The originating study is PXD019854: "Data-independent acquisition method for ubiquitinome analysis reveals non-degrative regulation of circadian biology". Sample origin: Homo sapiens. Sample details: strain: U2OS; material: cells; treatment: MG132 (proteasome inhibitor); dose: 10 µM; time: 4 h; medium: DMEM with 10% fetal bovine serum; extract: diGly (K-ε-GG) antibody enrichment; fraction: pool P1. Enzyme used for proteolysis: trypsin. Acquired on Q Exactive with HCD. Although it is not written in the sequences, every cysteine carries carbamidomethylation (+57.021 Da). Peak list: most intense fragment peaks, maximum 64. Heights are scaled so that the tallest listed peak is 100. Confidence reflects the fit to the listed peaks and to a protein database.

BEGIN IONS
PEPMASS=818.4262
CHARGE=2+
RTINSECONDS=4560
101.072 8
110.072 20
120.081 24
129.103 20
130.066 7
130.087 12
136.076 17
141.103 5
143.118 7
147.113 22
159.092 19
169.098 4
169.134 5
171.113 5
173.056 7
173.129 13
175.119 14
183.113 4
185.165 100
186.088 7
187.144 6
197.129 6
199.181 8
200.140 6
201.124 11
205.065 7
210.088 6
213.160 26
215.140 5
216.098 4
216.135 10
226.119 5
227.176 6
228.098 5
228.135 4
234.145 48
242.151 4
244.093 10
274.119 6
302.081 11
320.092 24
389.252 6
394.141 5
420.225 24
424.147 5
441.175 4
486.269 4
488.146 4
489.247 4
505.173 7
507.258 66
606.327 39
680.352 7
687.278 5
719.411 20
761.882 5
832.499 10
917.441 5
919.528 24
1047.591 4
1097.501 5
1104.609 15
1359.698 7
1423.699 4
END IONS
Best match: LVN(deam)GM(ox)GQSLIVSWSK
Confidence in the match: 98%
Other contenders: none
Mods: deamidation on N3 and oxidation on M5
Elemental formula: C72H118N18O23S
Mass error: +2.5 ppm
Backbone bonds with an ion: 12 of 14
Source protein: Exportin-T (XPOT, O43592)
Organism: Homo sapiens
Precursor neutral mass: 1634.838 Da
Order taken from the database: N3-M5
Matched peaks: imm. Q at 101.07; y1-H2O at 129.10; y1-NH3 at 130.09; y1 at 147.11; imm. W at 159.09; int N(deam)G at 173.06; int SL-CO at 173.13; int SL-H2O at 183.11; a2 at 185.17; int GQ at 186.09; int LI-CO at 199.18; int SL at 201.12; int GM(ox) at 205.07; b2 at 213.16; int QS at 216.10; y2-H2O at 216.14; int LI at 227.18; y2 at 234.15; int SW at 274.12; int N(deam)GM(ox) at 320.09; y3 at 420.23; int IVSW at 486.27; y4-H2O at 489.25; y4 at 507.26; y5 at 606.33; y6 at 719.41; y14(2+) at 761.88; y7 at 832.50; b9 at 917.44; y8 at 919.53; y9 at 1047.59; y10 at 1104.61; y13-CH4SO at 1359.70; y13 at 1423.70